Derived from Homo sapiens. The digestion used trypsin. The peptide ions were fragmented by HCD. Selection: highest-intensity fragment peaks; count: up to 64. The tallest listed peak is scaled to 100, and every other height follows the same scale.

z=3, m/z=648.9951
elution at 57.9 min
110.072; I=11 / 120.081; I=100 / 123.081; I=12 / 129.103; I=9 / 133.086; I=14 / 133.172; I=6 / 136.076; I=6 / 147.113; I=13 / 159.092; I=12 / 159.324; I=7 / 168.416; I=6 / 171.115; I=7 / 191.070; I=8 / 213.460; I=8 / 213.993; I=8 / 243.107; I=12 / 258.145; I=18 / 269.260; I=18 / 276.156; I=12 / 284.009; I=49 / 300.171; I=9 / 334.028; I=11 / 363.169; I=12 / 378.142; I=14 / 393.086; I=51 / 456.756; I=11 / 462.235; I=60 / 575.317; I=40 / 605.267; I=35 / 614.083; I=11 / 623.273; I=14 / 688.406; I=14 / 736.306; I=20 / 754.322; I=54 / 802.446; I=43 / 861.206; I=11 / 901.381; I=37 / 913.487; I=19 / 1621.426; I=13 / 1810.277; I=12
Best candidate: EEHLNMFIQNLLWEK with an M+1 precursor
Posterior probability: 90%
PTMs: none
Formula: C89H134N22O25S
Monoisotopic mass: 1942.9611 Da
Cleavages seen: 9 of 14
Neutral mass: 1943.963 Da (M+1 peak)
Residues the ladder does not order: E1-N5, I8-Q9
Annotation:
  120.081 immonium F
  462.235 y3
  754.322 b6
  802.446 y6
  575.317 y4
  901.381 b7
  605.267 b5-H2O
  736.306 b6-H2O
  913.487 y7-NH3
  258.145 y2-H2O
  378.142 b3-H2O
  623.273 b5
  688.406 y5
  147.113 y1
  276.156 y2
  159.092 immonium W
  243.107 QN internal
  456.756 y7-H2O++
  110.072 immonium H
  129.103 y1-H2O
  300.171 LW internal